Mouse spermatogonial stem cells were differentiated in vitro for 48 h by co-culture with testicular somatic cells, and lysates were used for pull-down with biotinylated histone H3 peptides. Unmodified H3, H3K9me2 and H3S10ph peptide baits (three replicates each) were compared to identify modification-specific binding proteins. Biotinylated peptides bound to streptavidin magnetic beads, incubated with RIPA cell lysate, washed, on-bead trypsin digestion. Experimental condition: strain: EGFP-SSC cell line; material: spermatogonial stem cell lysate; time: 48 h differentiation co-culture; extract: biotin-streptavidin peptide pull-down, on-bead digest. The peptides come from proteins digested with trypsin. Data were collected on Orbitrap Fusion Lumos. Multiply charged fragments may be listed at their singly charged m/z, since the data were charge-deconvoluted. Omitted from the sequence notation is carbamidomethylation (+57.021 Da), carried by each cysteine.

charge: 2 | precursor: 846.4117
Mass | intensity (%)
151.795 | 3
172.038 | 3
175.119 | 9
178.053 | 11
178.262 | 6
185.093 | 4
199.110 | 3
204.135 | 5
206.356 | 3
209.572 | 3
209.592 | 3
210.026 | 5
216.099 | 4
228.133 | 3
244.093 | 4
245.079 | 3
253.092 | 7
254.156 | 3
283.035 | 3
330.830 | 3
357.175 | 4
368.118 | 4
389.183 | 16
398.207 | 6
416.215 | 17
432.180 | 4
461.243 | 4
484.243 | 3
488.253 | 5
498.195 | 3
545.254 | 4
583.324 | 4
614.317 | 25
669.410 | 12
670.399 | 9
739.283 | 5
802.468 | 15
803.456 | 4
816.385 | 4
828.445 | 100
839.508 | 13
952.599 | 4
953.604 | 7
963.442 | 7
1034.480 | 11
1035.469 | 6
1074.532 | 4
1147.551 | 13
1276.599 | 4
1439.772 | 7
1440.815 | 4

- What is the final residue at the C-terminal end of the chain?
  Lysine, i.e. K.

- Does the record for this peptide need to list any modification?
  Nope.

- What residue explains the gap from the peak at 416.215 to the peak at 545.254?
  The gap equals 129.039 and corresponds to glutamate (E), which has a residue mass of 129.043.

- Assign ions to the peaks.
  - 204.135: y2 +GK
- 614.317: y6
- 816.385: y8 +SD
- 963.442: y9 +F
- 1034.480: y10 +A
- 1147.551: y11 +I
- 416.215: b4
- 545.254: b5 +E
- 1276.599: b12
- 398.207: b4-H2O
- 357.175: int(NEI)
- 461.243: int(EIAF)

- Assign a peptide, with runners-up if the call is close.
  * LSTNEIAFSDPTPDGK, high, 99%